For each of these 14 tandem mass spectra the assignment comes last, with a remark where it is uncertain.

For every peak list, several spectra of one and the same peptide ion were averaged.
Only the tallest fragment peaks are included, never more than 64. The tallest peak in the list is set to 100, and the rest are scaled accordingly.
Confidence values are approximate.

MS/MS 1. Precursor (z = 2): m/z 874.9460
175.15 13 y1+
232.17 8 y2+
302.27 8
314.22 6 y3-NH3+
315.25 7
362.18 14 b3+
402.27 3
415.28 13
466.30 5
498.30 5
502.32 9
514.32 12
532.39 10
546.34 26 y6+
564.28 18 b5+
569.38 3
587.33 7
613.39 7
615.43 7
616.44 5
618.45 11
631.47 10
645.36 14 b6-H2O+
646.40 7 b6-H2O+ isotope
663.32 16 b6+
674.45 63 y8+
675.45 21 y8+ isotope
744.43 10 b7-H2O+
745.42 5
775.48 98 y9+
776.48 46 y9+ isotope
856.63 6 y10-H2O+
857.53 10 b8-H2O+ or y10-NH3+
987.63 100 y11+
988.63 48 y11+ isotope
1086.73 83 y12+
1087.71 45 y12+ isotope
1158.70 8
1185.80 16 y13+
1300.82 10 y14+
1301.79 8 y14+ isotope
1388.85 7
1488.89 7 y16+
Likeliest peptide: METSDVVLVTGATGGVGR
Est. probability: 99%
Also possible: nothing close
Modifications: none; Theoretical neutral mass: 1747.8774 Da; Cleavages seen: 11 of 17; Order taken from the database: M1-E2, L8-V9, G11-A12, T13-V16

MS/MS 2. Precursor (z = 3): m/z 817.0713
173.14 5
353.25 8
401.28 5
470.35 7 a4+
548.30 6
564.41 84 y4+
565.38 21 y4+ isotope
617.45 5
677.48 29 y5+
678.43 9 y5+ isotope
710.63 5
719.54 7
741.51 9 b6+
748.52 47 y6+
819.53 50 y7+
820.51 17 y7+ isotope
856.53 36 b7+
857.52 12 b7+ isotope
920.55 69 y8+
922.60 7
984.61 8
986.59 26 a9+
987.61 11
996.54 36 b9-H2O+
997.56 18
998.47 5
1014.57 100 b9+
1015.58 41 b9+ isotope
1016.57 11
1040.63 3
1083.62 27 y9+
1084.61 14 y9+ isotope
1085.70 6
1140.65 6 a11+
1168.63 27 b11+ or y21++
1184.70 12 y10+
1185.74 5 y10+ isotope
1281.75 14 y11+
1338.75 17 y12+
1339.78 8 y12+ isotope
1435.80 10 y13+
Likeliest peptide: LLRDENDASPGPTYTAAIPEYR
Est. probability: 99%
Also possible: nothing close
Modifications: none; Theoretical neutral mass: 2448.1921 Da; Cleavages seen: 12 of 21; Order taken from the database: L1-N6, A8-S9, P19-R22

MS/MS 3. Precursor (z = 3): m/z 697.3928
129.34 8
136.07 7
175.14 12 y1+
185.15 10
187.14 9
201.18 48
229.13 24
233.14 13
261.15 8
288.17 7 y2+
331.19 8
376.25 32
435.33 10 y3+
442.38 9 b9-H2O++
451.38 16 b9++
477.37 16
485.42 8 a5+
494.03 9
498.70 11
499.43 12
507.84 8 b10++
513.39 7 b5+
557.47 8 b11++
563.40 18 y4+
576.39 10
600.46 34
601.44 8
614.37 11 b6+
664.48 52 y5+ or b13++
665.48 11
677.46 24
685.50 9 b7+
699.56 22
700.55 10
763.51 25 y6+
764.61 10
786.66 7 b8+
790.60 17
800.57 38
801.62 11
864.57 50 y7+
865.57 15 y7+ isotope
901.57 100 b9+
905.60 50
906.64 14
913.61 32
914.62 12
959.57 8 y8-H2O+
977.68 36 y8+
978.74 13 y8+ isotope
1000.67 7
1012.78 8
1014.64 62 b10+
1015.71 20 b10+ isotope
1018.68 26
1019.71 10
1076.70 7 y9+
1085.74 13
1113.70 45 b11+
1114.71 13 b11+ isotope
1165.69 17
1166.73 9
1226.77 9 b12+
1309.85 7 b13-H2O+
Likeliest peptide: LRSGVTATDLVLTVTQM(+15.99)LR
Est. probability: 99%
Also possible: nothing close
Modifications: oxidation on M17; Theoretical neutral mass: 2089.1565 Da; Cleavages seen: 13 of 18; Order taken from the database: L1-V5, V14-T15

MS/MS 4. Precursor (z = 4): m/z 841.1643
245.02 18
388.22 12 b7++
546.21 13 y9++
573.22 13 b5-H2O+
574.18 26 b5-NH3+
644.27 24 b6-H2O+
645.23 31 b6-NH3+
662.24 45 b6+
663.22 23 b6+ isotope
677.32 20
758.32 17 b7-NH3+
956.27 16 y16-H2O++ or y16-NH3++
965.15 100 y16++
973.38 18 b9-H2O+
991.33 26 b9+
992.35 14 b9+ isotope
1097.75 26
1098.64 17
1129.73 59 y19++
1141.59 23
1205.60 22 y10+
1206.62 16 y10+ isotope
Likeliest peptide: QAFDEAISELDTLSEESYKDSTLIM(+15.99)QLLR
Est. probability: 60%
Also possible: nothing close

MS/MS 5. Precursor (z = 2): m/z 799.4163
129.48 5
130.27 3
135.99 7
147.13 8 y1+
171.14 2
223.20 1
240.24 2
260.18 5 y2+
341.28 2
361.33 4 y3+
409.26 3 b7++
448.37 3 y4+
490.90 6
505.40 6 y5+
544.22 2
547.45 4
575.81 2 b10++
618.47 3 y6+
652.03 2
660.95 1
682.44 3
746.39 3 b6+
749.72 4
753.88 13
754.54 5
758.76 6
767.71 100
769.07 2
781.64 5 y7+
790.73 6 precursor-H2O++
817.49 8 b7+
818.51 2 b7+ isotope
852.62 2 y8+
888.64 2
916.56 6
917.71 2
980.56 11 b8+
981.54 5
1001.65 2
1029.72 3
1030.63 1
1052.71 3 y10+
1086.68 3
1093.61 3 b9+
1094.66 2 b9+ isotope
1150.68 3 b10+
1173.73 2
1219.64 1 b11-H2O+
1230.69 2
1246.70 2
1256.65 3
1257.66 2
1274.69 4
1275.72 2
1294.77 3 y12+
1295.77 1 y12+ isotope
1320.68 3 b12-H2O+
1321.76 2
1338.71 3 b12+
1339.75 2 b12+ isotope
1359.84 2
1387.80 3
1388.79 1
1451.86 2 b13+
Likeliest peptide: M(+15.99)REIAEAYLGSTIK
Est. probability: 99%
Also possible: nothing close
Modifications: oxidation on M1; Theoretical neutral mass: 1596.8181 Da; Cleavages seen: 10 of 13; Order taken from the database: M1-R2, E3-I4, A5-E6

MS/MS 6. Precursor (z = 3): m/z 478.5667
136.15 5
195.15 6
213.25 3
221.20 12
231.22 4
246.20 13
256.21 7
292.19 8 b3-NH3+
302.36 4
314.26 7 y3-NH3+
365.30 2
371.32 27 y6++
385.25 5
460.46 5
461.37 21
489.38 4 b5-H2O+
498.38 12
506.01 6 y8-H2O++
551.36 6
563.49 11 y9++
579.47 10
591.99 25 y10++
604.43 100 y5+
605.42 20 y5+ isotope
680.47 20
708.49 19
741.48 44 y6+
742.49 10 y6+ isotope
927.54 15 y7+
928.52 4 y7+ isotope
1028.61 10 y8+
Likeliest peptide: NHGPTWHC(+57.02)IVGR
Est. probability: 99%
Also possible: nothing close
Modifications: carbamidomethylation on C8; Theoretical neutral mass: 1432.6782 Da; Cleavages seen: 6 of 11; Order taken from the database: N1-H2, C8-R12

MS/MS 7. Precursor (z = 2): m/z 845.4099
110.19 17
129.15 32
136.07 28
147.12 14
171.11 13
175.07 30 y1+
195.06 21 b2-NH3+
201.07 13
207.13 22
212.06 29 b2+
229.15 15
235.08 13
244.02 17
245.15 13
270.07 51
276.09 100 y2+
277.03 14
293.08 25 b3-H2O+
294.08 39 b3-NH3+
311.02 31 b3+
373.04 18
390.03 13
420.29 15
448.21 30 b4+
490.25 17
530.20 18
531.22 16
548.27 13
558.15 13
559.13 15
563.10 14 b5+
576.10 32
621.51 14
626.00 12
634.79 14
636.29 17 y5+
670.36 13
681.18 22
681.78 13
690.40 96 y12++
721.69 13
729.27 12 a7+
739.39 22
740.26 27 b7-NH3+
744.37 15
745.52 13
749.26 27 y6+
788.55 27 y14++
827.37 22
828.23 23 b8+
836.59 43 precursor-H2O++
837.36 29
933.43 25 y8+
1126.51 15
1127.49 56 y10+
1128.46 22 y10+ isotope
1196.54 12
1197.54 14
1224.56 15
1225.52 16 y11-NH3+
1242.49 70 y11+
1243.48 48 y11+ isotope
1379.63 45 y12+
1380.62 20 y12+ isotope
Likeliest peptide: NPVHN(+0.98)GHALLMNDTR
Est. probability: 99%
Also possible: nothing close
Modifications: deamidation on N5; Theoretical neutral mass: 1688.8053 Da; Cleavages seen: 11 of 14; Order taken from the database: G6-H7, M11-D13

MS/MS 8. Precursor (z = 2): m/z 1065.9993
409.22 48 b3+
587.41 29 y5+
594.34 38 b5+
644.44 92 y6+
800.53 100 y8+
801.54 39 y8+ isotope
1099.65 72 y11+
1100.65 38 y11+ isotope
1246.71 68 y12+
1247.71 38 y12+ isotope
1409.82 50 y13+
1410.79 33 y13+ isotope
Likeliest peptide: NYMNAQYFGEIGVGSPQQK
Est. probability: 90%
Also possible: nothing close
Modifications: none; Theoretical neutral mass: 2129.9840 Da; Cleavages seen: 8 of 18; Order taken from the database: N1-M3, N4-A5, G9-I11, G12-V13, S15-K19

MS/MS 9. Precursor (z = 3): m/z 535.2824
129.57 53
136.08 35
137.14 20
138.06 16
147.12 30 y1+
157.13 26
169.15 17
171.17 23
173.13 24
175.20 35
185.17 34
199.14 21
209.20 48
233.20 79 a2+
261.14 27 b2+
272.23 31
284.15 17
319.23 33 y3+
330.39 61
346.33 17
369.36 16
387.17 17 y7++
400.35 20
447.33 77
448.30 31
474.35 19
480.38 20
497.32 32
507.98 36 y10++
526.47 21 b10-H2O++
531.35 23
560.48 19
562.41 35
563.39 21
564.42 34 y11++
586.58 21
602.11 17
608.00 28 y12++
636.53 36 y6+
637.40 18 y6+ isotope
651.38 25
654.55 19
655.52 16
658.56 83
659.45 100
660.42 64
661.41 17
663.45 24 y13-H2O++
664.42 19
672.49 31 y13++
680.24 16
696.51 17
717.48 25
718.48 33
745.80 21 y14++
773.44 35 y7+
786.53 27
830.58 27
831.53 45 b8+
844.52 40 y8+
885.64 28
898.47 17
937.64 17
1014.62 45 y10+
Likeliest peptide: LFESIGLAHTTDATK
Est. probability: 99%
Also possible: nothing close
Modifications: none; Theoretical neutral mass: 1602.8253 Da; Cleavages seen: 10 of 14; Order taken from the database: G6-L7, T10-D12, A13-T14

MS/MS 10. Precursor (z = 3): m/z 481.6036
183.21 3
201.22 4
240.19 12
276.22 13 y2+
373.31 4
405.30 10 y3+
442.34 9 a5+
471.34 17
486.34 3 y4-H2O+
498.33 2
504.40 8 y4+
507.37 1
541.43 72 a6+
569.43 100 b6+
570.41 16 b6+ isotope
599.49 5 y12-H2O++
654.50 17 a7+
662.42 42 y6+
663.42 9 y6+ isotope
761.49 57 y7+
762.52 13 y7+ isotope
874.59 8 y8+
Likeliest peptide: RAGANVIVASVEEK
Est. probability: 90%
Also possible: nothing close
Modifications: none; Theoretical neutral mass: 1441.7889 Da; Cleavages seen: 6 of 13; Order taken from the database: R1-V6, A9-S10, E13-K14

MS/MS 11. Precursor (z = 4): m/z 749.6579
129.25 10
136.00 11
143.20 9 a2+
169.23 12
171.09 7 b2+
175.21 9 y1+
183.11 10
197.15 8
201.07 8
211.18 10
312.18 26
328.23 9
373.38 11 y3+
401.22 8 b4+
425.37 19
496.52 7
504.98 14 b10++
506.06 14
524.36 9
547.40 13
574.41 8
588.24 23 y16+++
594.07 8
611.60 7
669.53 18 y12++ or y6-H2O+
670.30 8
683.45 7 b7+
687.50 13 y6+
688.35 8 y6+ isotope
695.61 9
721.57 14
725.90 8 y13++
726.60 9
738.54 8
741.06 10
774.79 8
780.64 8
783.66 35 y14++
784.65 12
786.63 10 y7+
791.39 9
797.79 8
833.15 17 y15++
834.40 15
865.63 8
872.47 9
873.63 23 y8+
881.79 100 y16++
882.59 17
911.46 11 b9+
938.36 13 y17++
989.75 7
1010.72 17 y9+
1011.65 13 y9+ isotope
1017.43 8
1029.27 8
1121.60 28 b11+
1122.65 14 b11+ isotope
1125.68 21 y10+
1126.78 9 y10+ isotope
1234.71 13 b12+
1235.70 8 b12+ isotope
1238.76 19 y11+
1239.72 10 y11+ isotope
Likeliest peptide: LGDDPGKIDPLIPVDLVIDHSVQADVVR
Est. probability: 99%
Also possible: nothing close
Modifications: none; Theoretical neutral mass: 2994.6026 Da; Cleavages seen: 18 of 27; Order taken from the database: L1-G2, P5-K7, I8-D9, L16-V17, Q23-D25

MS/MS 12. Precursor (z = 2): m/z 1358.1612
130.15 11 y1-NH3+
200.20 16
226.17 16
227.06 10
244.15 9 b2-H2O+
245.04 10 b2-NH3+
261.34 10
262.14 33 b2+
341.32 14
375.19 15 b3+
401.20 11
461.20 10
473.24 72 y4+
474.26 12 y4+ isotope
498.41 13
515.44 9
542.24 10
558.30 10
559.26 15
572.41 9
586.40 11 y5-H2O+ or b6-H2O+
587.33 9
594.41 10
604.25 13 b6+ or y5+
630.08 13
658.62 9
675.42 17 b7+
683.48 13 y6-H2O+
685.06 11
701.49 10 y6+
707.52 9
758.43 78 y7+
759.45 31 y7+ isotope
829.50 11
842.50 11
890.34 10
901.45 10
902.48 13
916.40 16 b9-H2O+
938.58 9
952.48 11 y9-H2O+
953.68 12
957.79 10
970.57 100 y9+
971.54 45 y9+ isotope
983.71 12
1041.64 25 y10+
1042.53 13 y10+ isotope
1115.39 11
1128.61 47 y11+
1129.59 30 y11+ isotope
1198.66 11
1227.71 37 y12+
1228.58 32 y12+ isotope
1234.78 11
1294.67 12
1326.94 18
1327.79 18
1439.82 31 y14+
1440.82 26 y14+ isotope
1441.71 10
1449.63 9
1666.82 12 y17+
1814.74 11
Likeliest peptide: NM(+15.99)ITGAAQMDGGILVVSAPDGPMPQTK
Est. probability: 99%
Also possible: nothing close
Modifications: oxidation on M2; Theoretical neutral mass: 2714.3078 Da; Cleavages seen: 12 of 26; Order taken from the database: N1-M2, T4-A7, Q8-D10, G11-I13, L14-V15, P19-D20, P22-M23, P24-K27

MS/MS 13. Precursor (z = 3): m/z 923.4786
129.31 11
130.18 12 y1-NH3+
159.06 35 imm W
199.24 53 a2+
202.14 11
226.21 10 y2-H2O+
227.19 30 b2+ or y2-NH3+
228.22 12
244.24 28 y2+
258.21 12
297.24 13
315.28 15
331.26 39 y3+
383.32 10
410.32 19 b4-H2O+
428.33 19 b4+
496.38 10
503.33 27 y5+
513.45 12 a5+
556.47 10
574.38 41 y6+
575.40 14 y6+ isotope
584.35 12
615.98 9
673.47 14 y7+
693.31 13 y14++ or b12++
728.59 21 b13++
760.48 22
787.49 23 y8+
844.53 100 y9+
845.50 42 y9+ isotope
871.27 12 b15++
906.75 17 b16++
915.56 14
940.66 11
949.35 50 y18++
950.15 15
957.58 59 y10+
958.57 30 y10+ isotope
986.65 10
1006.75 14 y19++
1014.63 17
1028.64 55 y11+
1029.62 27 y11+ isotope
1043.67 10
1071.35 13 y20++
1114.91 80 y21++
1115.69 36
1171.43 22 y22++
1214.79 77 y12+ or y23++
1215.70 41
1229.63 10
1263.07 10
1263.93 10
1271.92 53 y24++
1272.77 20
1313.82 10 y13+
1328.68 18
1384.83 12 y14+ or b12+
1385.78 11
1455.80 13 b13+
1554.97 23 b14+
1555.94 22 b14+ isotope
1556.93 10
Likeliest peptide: LLNSLSEDVREQAVWALGNVAGDSPK
Est. probability: 99%
Also possible: nothing close
Modifications: none; Theoretical neutral mass: 2767.4141 Da; Cleavages seen: 17 of 25; Order taken from the database: N3-S4, V9-A13, G22-D23, P25-K26

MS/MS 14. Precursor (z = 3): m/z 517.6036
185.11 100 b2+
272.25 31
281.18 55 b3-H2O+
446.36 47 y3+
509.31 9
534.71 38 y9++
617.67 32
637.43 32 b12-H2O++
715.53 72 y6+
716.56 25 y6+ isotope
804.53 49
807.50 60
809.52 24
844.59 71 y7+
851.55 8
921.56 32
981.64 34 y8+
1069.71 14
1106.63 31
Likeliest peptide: PSNPSSHEVVAWIK
Est. probability: 90%
Also possible: nothing close
Modifications: none; Theoretical neutral mass: 1549.7889 Da; Cleavages seen: 6 of 13; Order taken from the database: P1-S2, N3-S5, V9-A11, W12-K14

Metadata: Sample source (organism): Zea mays. Ion dissociation was performed by HCD. Expect fragment mass errors of up to 0.5 m/z.